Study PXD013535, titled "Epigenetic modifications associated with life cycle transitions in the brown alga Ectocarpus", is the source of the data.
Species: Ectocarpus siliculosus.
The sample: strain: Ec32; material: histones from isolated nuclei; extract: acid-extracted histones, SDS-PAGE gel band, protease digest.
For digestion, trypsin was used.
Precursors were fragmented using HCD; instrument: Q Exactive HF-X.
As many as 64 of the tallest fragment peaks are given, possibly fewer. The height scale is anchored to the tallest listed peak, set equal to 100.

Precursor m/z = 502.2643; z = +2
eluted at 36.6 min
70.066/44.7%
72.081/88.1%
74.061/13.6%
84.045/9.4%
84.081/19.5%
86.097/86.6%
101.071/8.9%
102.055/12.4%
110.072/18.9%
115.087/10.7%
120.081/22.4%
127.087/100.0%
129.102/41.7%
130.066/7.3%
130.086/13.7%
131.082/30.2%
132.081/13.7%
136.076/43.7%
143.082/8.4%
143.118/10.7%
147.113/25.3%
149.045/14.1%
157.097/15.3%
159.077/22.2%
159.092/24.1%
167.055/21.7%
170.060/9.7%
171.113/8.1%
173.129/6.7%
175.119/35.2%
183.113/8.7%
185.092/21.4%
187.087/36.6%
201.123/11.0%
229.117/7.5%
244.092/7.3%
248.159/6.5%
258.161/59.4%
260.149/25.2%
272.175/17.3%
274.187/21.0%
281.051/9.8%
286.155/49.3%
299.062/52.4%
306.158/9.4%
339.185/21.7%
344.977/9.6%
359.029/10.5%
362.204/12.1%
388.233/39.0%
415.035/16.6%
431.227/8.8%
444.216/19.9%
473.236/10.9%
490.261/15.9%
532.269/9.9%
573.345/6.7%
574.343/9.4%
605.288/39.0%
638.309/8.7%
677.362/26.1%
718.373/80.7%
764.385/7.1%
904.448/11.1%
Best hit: VWIDQNTK - 0.99
PTMs: none
Theoretical neutral mass: 1002.5134 Da
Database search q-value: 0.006
Protein match: Succinate--CoA ligase [ADP-forming] subunit alpha, mitochondrial (SUCA, D7FJ40)
Protein positions: 27-34
Taxon: Ectocarpus siliculosus
Precursor neutral mass: 1002.514 Da
Assigned peaks:
ion	m/z
imm(V)	72.081
imm(T)	74.061
imm(Q-NH3)	84.045
imm(K-NH3)	84.081
imm(L/I)	86.097
imm(Q)	101.071
y1-H2O	129.102
y1-NH3	130.086
y1	147.113
imm(W)	159.092
y2	248.159
a2	258.161
b2	286.155
y3	362.204
y7-NH3^2+	444.216
y4-NH3	473.236
y4	490.261
y5	605.288
y6	718.373
y7	904.448